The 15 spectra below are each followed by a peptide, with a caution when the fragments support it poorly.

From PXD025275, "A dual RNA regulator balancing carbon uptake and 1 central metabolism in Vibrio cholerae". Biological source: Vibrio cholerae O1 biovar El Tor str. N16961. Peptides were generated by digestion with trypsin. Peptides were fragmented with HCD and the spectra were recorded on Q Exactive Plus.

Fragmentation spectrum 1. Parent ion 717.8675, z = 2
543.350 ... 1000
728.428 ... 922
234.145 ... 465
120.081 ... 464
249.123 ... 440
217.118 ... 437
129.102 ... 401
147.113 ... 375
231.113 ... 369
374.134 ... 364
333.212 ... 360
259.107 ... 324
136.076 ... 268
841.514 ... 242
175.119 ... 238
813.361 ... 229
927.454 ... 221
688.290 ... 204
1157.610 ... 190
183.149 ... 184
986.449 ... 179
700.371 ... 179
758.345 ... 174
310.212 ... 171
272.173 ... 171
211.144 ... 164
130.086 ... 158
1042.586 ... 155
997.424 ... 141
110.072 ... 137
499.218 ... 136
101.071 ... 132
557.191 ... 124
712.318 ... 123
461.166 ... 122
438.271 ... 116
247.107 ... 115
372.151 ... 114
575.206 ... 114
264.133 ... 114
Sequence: EFDSNIGQPIVSK selected as M+1 [confident]
Matched intensity: 71%
Protein's organism: Vibrio cholerae
Peak identities: 147.113 (y1 +K) | 234.145 (y2 +S) | 333.212 (y3 +V) | 543.350 (y5 +PI) | 728.428 (y7 +GQ) | 841.514 (y8 +I) | 1042.586 (y10 +SN) | 1157.610 (y11 +D) | 129.102 (y1-H2O) | 130.086 (y1-NH3) | 217.118 (y2-NH3) | 259.107 (b2-H2O) | 374.134 (b3-H2O) | 461.166 (b4-H2O) | 575.206 (b5-H2O) | 688.290 (b6-H2O) | 249.123 (a2) | 183.149 (internal PI-CO) | 211.144 (internal PI) | 310.212 (internal PIV) | 438.271 (internal QPIV) | 101.071 (immonium Q) | 120.081 (immonium F)

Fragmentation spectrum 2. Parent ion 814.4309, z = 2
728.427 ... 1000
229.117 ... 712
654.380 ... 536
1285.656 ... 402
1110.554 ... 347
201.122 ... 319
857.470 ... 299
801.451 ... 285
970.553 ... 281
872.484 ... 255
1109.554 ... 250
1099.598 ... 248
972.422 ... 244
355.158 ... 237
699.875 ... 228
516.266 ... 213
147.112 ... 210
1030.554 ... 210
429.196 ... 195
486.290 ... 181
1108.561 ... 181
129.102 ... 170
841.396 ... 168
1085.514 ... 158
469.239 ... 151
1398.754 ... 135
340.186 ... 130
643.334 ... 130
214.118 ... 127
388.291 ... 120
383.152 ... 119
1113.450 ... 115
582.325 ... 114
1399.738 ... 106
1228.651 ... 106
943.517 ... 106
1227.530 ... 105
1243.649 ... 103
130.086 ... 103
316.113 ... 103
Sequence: VELGEELEPQDKLK selected as M+1 [confident]
Matched intensity: 59%
Protein's organism: Vibrio cholerae
Peak identities: 147.112 (y1 +K) | 388.291 (y3 +KL) | 728.427 (y6 +PQD) | 857.470 (y7 +E) | 970.553 (y8 +L) | 1099.598 (y9 +E) | 1285.656 (y11 +GE) | 643.334 (y11^2) | 1398.754 (y12 +L) | 699.875 (y12^2) | 229.117 (b2 +VE) | 129.102 (y1-H2O) | 130.086 (y1-NH3) | 486.290 (y4-NH3) | 201.122 (a2) | 316.113 (internal GEE) | 340.186 (internal LEP) | 355.158 (internal EPQ) | 429.196 (internal ELGE) | 469.239 (internal PQDK) | 582.325 (internal PQDKL)

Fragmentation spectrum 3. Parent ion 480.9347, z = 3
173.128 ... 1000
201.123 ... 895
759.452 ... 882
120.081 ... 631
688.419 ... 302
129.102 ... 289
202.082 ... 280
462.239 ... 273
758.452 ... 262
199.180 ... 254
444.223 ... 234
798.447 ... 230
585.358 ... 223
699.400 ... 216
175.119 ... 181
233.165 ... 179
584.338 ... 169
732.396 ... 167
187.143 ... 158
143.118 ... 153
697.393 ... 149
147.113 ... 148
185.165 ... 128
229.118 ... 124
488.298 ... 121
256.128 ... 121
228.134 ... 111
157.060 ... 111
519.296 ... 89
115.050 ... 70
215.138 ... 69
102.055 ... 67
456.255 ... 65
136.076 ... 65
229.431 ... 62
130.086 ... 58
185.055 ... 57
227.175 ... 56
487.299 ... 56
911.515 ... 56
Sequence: SNVDLLTLQTHAK selected as M+1 [confident]
Matched intensity: 25%
Protein's organism: Vibrio cholerae
Peak identities: 147.113 (y1 +K) | 456.255 (y4 +THA) | 697.393 (y6 +LQ) | 798.447 (y7 +T) | 202.082 (b2 +SN) | 129.102 (y1-H2O) | 130.086 (y1-NH3) | 201.123 (y2-NH3) | 185.055 (b2-NH3)

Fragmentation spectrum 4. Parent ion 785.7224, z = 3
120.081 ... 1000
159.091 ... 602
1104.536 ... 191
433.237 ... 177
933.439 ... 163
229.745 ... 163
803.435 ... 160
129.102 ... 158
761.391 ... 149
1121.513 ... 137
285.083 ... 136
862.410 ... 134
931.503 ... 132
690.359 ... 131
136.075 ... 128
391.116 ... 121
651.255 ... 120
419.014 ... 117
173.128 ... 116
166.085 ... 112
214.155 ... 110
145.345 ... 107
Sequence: FAVTASQNNFAVWDLAWTQGK selected as M+1 [leaning]
Peak identities: 433.237 (y4) | 690.359 (y6 +AW) | 803.435 (y7 +L) | 1104.536 (y9 +WD) | 933.439 (b9) | 129.102 (y1-H2O) | 120.081 (immonium F) | 159.091 (immonium W)

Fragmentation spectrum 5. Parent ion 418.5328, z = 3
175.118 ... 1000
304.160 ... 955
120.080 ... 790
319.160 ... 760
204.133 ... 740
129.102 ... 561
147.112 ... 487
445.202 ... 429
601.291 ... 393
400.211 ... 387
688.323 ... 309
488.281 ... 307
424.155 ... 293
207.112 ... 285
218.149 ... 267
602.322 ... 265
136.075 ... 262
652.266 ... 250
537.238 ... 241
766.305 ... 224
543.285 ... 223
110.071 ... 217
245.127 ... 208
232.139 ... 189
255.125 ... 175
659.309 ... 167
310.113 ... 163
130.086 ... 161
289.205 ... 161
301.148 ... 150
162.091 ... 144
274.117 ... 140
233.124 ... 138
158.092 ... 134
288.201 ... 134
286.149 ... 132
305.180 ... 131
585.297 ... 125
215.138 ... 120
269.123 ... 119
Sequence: N[Deamidated]GHNLDNALER [fairly confident]
Matched intensity: 36%
Protein's organism: Vibrio cholerae
Peak identities: 175.118 (y1 +R) | 304.160 (y2 +E) | 488.281 (y4 +AL) | 602.322 (y5 +N) | 310.113 (b3 +N[Deamidated]GH) | 424.155 (b4 +N) | 537.238 (b5 +L) | 269.123 (b5^2) | 652.266 (b6 +D) | 766.305 (b7 +N) | 158.092 (y1-NH3) | 286.149 (y2-H2O) | 585.297 (y5-NH3) | 110.071 (immonium H)

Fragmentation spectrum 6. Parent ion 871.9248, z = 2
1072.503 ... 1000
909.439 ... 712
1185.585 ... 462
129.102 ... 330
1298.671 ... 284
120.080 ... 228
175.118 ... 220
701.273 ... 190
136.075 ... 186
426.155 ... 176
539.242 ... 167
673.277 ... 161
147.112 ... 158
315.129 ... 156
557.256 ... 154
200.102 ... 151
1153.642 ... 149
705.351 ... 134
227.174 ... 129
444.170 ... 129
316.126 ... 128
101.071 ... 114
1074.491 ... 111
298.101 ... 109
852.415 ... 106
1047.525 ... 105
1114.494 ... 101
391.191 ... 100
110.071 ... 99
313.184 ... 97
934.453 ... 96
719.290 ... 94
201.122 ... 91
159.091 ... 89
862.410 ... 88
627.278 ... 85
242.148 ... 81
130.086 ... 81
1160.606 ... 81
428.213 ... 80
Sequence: EDAQLLYGFNTVSER selected as M+1 [confident]
Matched intensity: 69%
Protein's organism: Vibrio cholerae
Peak identities: 175.118 (y1 +R) | 391.191 (y3 +SE) | 705.351 (y6 +NTV) | 852.415 (y7 +F) | 909.439 (y8 +G) | 1072.503 (y9 +Y) | 1185.585 (y10 +L) | 1298.671 (y11 +L) | 444.170 (b4) | 557.256 (b5 +L) | 298.101 (b3-H2O) | 539.242 (b5-H2O) | 862.410 (p-H2O^2) | 200.102 (internal AQ) | 201.122 (internal TV) | 227.174 (internal LL) | 242.148 (internal QL) | 313.184 (internal AQL) | 315.129 (internal DAQ) | 428.213 (internal DAQL) | 101.071 (immonium Q) | 120.080 (immonium F) | 136.075 (immonium Y)

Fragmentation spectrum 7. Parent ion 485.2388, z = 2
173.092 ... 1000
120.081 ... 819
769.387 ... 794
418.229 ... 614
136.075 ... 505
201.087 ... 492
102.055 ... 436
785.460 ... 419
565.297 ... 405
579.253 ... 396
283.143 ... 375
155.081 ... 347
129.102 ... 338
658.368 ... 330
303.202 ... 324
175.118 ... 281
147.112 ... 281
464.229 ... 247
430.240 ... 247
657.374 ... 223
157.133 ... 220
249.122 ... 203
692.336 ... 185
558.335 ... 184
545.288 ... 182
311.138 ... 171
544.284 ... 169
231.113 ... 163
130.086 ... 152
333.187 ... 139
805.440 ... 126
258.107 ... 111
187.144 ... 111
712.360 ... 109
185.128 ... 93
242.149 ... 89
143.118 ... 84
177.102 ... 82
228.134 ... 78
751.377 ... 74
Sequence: AEGFFN[Deamidated]GVK [confident]
Matched intensity: 51%
Protein's organism: Vibrio cholerae
Peak identities: 147.112 (y1 +K) | 303.202 (y3 +GV) | 418.229 (y4 +N[Deamidated]) | 565.297 (y5 +F) | 712.360 (y6 +F) | 769.387 (y7 +G) | 201.087 (b2 +AE) | 258.107 (b3 +G) | 129.102 (y1-H2O) | 130.086 (y1-NH3) | 173.092 (a2) | 102.055 (immonium E) | 120.081 (immonium F)

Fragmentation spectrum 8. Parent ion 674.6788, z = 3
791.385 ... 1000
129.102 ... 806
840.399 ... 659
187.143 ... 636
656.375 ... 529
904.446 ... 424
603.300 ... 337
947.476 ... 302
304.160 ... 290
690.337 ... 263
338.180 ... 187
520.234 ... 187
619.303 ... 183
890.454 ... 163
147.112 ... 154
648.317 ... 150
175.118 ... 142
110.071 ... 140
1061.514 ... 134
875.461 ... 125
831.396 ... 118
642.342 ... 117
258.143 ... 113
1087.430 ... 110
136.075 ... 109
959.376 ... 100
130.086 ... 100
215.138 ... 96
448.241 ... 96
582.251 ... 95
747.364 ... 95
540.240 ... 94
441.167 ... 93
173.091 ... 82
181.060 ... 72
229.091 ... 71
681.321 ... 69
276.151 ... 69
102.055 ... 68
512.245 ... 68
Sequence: TLKWETTTKAVDAETAEK [tentative]
Peak identities: 147.112 (y1 +K) | 276.151 (y2 +E) | 448.241 (y4 +TA) | 648.317 (y6 +AE) | 747.364 (y14^2) | 840.399 (y15^2 +W) | 904.446 (y16^2 +K) | 603.300 (y16^3) | 215.138 (b2 +TL) | 129.102 (y1-H2O) | 130.086 (y1-NH3) | 258.143 (y2-H2O) | 831.396 (y15-H2O^2) | 187.143 (a2) | 102.055 (immonium E)

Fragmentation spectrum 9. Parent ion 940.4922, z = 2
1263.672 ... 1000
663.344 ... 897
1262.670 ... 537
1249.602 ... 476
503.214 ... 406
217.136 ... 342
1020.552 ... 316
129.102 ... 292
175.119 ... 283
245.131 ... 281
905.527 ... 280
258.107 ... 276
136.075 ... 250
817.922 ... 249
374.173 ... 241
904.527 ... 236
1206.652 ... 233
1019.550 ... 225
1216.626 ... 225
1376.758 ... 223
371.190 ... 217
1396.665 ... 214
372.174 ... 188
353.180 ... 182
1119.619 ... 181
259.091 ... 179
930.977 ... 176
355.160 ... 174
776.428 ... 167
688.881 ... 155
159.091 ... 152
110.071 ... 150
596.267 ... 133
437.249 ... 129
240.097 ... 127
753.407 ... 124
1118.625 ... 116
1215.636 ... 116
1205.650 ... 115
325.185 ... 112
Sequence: MLEEIGSVDKIPEYVR selected as M+2 [confident]
Matched intensity: 66%
Protein's organism: Vibrio cholerae
Peak identities: 175.119 (y1 +R) | 437.249 (y3 +YV) | 663.344 (y5 +PE) | 776.428 (y6 +I) | 904.527 (y7 +K) | 1019.550 (y8 +D) | 1118.625 (y9 +V) | 1205.650 (y10 +S) | 1262.670 (y11 +G) | 245.131 (b2 +ML) | 374.173 (b3 +E) | 503.214 (b4 +E) | 1215.636 (b11) | 217.136 (a2) | 930.977 (p-NH3^2) | 259.091 (internal EE) | 372.174 (internal LEE) | 136.075 (immonium Y) | 905.527 (y7 isotope) | 1020.552 (y8 isotope) | 1119.619 (y9 isotope) | 1206.652 (y10 isotope) | 1263.672 (y11 isotope)

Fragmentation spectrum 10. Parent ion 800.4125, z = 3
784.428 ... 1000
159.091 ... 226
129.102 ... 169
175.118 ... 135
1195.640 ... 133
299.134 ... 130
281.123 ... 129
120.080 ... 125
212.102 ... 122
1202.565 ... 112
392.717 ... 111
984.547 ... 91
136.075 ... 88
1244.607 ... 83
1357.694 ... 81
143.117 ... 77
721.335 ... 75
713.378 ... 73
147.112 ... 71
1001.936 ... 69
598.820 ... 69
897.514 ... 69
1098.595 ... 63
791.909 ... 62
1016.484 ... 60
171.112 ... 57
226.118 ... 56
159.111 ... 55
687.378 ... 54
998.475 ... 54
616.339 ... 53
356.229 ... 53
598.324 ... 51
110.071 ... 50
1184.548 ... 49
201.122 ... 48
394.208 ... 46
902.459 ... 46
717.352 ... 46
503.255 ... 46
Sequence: AVDAEKVSESWPNSLPAINVDR selected as M+2 [confident]
Matched intensity: 70%
Protein's organism: Vibrio cholerae
Peak identities: 175.118 (y1 +R) | 503.255 (y4 +NVD) | 616.339 (y5 +I) | 687.378 (y6 +A) | 784.428 (y7 +P) | 392.717 (y7^2) | 897.514 (y8 +L) | 984.547 (y9 +S) | 1098.595 (y10 +N) | 1195.640 (y11 +P) | 598.324 (y11^2) | 171.112 (b2 +AV) | 713.378 (b7) | 1016.484 (b10 +SES) | 1202.565 (b11 +W) | 998.475 (b10-H2O) | 1184.548 (b11-H2O) | 143.117 (a2) | 201.122 (internal SL) | 212.102 (internal PN) | 281.123 (internal PNS-H2O) | 299.134 (internal PNS) | 159.091 (immonium W)

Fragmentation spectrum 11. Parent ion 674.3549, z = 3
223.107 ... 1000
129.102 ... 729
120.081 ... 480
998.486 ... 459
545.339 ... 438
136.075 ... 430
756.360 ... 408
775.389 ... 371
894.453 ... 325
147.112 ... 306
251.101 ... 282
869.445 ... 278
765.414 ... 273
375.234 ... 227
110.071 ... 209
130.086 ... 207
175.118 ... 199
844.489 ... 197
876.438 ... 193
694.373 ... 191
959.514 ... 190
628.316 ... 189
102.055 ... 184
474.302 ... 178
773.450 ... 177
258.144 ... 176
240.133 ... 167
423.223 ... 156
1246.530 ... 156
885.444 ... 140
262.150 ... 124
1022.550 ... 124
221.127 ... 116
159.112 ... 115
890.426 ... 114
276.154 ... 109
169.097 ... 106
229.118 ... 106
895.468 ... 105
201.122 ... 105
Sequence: VRNEQELEKEAGTLFEK selected as M+1 [confident]
Matched intensity: 48%
Protein's organism: Vibrio cholerae
Peak identities: 147.112 (y1 +K) | 276.154 (y2 +E) | 423.223 (y3 +F) | 694.373 (y6 +GTL) | 765.414 (y7 +A) | 894.453 (y8 +E) | 1022.550 (y9 +K) | 756.360 (b6) | 869.445 (b7 +L) | 998.486 (b8 +E) | 628.316 (b10^2 +KE) | 129.102 (y1-H2O) | 130.086 (y1-NH3) | 258.144 (y2-H2O) | 876.438 (y8-H2O) | 120.081 (b2-NH3^2) | 102.055 (immonium E)

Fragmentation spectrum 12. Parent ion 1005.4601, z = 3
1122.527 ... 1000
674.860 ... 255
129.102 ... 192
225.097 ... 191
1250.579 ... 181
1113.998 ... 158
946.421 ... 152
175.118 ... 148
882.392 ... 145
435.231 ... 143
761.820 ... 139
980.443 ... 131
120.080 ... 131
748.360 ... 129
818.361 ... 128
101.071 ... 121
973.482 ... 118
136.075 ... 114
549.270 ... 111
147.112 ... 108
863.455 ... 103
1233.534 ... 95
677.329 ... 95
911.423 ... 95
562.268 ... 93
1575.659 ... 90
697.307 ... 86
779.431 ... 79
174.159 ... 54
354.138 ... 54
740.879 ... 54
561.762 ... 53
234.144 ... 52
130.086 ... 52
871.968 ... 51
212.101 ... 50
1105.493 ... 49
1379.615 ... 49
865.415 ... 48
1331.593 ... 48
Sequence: SHENQLRDPNSDELQQPNYAQNPYR selected as M+1 [confident]
Matched intensity: 69%
Protein's organism: Vibrio cholerae
Peak identities: 175.118 (y1 +R) | 435.231 (y3 +PY) | 549.270 (y4 +N) | 677.329 (y5 +Q) | 748.360 (y6 +A) | 911.423 (y7 +Y) | 1122.527 (y9 +PN) | 561.762 (y9^2) | 1250.579 (y10 +Q) | 225.097 (b2 +SH) | 354.138 (b3 +E) | 865.415 (b7) | 980.443 (b8 +D) | 697.307 (b12^2) | 761.820 (b13^2 +E) | 818.361 (b14^2 +L) | 882.392 (b15^2 +Q) | 946.421 (b16^2 +Q) | 1105.493 (y9-NH3) | 1233.534 (y10-NH3) | 212.101 (internal PN) | 101.071 (immonium Q) | 136.075 (immonium Y) | 562.268 (y9^2 isotope)

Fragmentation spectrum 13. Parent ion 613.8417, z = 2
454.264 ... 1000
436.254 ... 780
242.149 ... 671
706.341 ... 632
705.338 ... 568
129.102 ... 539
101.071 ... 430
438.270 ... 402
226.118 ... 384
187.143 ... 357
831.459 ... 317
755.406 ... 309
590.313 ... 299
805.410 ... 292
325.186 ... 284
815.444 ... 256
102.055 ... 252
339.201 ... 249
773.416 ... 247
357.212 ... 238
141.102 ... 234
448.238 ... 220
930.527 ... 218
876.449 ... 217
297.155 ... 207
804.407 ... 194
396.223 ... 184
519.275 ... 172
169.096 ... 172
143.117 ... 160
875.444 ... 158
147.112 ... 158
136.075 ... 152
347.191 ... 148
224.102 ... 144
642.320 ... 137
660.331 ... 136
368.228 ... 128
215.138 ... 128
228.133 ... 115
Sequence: APQVYTIPPP[Oxidation]K [tentative]; alternatively APQVYTIPP[Oxidation]PK [doubtful]
Peak identities, assuming the first: 147.112 (y1 +K) | 357.212 (y3 +PP[Oxidation]) | 454.264 (y4 +P) | 831.459 (y7 +YTI) | 930.527 (y8 +V) | 169.096 (b2 +AP) | 297.155 (b3 +Q) | 396.223 (b4 +V) | 660.331 (b6 +YT) | 773.416 (b7 +I) | 129.102 (y1-H2O) | 242.149 (y2-H2O) | 339.201 (y3-H2O) | 436.254 (y4-H2O) | 642.320 (b6-H2O) | 755.406 (b7-H2O) | 141.102 (a2) | 368.228 (a4) | 325.186 (internal PQV) | 101.071 (immonium Q) | 136.075 (immonium Y)

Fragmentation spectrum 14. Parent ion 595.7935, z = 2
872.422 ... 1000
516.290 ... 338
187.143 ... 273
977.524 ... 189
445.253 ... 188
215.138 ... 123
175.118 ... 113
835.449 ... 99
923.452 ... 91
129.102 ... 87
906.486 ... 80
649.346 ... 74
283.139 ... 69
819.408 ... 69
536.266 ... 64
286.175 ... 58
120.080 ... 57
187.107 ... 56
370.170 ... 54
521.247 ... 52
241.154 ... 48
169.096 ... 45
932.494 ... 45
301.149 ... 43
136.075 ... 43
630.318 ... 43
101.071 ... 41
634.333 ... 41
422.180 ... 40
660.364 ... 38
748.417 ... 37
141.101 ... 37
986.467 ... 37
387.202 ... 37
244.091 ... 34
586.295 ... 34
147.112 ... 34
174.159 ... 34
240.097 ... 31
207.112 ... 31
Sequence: VDEWTSTVPR selected as M+1 [doubtful]
Peak identities: 175.118 (y1 +R) | 660.364 (y6) | 187.107 (a2) | 586.295 (p-H2O^2)

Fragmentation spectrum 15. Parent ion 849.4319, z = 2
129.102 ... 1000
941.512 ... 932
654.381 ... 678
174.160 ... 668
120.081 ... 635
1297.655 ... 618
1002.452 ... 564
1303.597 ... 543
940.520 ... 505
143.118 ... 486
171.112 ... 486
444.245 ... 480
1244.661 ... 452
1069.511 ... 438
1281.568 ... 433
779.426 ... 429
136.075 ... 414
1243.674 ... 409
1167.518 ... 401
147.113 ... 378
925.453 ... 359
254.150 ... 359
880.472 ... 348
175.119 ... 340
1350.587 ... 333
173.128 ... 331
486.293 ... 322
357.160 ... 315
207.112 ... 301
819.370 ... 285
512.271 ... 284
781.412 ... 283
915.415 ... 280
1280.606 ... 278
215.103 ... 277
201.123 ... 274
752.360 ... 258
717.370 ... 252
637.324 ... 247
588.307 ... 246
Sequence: GLETPMQPNLATPAEK selected as M+1 [tentative]; alternatively GLETPMQ[Deamidated]PNLATPAEK [doubtful]
Peak identities, assuming the first: 147.113 (y1 +K) | 444.245 (y4 +PAE) | 940.520 (y9) | 171.112 (b2 +GL) | 129.102 (y1-H2O) | 143.118 (a2)